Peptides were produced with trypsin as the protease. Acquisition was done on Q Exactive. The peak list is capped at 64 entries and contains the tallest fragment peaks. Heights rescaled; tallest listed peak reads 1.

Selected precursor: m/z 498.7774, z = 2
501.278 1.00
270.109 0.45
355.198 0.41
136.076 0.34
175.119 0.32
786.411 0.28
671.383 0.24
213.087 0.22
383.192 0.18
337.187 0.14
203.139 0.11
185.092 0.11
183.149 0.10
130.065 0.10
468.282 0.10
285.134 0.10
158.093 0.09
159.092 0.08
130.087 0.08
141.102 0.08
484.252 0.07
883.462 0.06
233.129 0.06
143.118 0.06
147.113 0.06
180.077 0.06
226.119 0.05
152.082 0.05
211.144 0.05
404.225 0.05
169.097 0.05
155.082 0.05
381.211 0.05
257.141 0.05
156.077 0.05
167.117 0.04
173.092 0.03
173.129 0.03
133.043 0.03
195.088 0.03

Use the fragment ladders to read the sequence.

The 2+ precursor at m/z 498.7774 corresponds to a neutral mass of 995.540 Da.

y series, reading in from the C-terminus, initial value water plus a proton (19.018):
y1 175.119: +156.101 = R
y ion 404.225: +229.106 = maybe Q + T; order not shown
y ion 501.278: +97.053 = P
y ion 671.383: +170.105 = maybe A + V, or G + L/I; order not shown
y ion 786.411: +115.028 = D
y ion 883.462: +97.051 = P
Final y -> MH+: 113.09 = L/I

The b-ion series, read from the N-terminus, with a start of 1.007 (one proton):
b2 211.144: +210.137 = maybe L/I + P; order not shown
b4 383.192: +172.048 = maybe D + G; order not shown

Given the precursor mass, the b ion at 383.192 and the y ion at 671.383 break bonds that are 57.02 apart: G
Given the precursor mass, the b ion at 383.192 and the y ion at 501.278 break bonds that are 113.08 apart: L/I

So far the sequence reads LPDGLP<229.106>R, with masses in place of the unread parts. Read L as L or I.

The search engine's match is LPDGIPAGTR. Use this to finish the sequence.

- AGT: calculated 229.106, observed 229.106
Peptide mass: 995.540 Da (calculated).

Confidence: 99%
Ions assigned: 141.102 -> internal-PA-CO, 158.093 -> y1-NH3, 169.097 -> internal-PA, 175.119 -> y1, 183.149 -> a2, 185.092 -> internal-PD-CO, 211.144 -> b2, 213.087 -> internal-PD, 226.119 -> internal-PAG, 270.109 -> internal-PDG, 355.198 -> a4, 383.192 -> b4, 404.225 -> y4, 484.252 -> y5-NH3, 501.278 -> y5, 671.383 -> y7, 786.411 -> y8, 883.462 -> y9